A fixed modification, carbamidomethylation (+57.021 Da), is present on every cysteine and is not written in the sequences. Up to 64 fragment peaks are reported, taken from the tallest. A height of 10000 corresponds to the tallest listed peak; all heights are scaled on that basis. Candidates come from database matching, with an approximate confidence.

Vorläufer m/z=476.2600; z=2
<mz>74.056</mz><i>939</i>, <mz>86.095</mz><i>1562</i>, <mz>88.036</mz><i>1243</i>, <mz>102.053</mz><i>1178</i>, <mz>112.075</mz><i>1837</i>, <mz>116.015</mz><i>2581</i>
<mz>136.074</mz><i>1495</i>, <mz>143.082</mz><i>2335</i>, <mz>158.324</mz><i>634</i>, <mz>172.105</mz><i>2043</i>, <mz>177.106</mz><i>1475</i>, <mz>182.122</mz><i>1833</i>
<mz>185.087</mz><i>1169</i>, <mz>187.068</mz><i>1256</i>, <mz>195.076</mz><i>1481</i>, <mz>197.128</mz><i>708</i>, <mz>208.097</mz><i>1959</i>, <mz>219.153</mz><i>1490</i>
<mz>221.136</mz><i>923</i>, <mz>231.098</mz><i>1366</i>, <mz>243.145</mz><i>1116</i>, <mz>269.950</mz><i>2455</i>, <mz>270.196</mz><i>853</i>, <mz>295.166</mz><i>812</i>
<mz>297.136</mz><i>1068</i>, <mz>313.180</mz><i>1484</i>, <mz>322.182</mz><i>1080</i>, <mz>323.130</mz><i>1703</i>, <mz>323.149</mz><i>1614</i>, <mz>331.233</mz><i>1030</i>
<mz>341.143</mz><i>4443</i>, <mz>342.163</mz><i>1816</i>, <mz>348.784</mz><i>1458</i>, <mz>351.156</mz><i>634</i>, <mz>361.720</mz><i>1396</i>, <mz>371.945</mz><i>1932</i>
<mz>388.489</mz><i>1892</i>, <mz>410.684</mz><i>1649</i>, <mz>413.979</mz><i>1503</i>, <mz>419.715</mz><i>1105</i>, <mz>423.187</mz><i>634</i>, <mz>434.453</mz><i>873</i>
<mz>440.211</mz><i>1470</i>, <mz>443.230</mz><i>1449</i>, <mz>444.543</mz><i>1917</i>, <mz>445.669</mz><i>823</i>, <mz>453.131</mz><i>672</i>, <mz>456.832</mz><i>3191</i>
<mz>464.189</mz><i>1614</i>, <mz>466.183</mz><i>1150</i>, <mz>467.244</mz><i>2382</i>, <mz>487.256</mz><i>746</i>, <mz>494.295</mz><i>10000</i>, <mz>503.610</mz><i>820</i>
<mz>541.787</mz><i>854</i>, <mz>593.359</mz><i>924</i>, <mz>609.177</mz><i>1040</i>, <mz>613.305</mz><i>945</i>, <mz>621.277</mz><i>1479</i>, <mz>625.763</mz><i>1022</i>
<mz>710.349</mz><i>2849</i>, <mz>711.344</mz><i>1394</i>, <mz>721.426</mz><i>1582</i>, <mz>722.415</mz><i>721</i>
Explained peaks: 494.295 -> y4, 341.143 -> b3-H2O, 721.426 -> y6, 86.095 -> L/I immonium, 136.074 -> Y immonium, 621.277 -> b5, 440.211 -> b4-H2O, 231.098 -> b2, 331.233 -> y3, 593.359 -> y5
Proposed peptide: ETQVYLAK
Match confidence: 95%
Modified residues: none; Elemental formula: C43H70N10O14; Calculated mass: 950.5073 Da; Mass error: -1.9 ppm; Matched intensity: 25%; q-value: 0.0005; Protein match: 14-3-3-like protein GF14 iota (L484_006661, W9S288); Residues the ladder does not order: E1-T2, L6-K8

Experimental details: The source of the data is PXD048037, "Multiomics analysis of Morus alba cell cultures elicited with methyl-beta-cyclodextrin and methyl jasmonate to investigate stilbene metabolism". Species sampled: Morus alba. Sample details: material: suspension culture cells; extract: total protein, phenol extraction, tryptic digest; treatment: control (unelicited); time: 24 h. Protein digestion was performed with trypsin. MS2 spectra: CID, acquired on 6550 iFunnel Q-TOF LC/MS.